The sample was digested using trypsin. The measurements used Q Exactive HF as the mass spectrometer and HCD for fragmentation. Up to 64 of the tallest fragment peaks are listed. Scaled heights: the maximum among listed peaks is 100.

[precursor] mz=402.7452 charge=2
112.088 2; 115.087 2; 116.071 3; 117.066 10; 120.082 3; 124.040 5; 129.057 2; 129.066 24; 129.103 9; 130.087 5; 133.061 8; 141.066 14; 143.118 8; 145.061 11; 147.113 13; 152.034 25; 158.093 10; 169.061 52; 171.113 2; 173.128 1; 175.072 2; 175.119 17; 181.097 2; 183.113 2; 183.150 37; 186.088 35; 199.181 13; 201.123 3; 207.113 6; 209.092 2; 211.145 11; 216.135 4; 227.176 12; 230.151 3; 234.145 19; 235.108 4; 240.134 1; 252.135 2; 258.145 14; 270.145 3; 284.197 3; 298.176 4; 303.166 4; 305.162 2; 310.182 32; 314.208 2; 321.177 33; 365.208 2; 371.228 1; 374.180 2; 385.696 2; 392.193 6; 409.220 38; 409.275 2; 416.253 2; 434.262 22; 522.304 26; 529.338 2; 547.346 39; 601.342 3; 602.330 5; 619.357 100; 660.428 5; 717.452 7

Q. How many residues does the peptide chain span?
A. A total of 8 residues.

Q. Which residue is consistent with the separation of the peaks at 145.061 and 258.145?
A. That is a gap of 113.084, so it matches leucine or isoleucine (L/I) (residue mass 113.084).

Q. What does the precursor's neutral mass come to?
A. Subtract 1.00728 from the m/z and multiply the result by 2: 803.476 Da.

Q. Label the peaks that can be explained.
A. 117.066 a2, 129.103 y1-H2O, 130.087 y1-NH3, 145.061 b2, 147.113 y1, 216.135 y2-H2O, 230.151 a3, 234.145 y2, 240.134 b3-H2O, 258.145 b3, 284.197 int. GIL, 303.166 y3-H2O, 314.208 int. LLS, 321.177 y3, 371.228 b4, 416.253 y4-H2O, 434.262 y4, 529.338 y5-H2O, 547.346 y5, 660.428 y6, 717.452 y7

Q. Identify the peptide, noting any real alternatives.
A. SGILLSSK (prob. 0.99)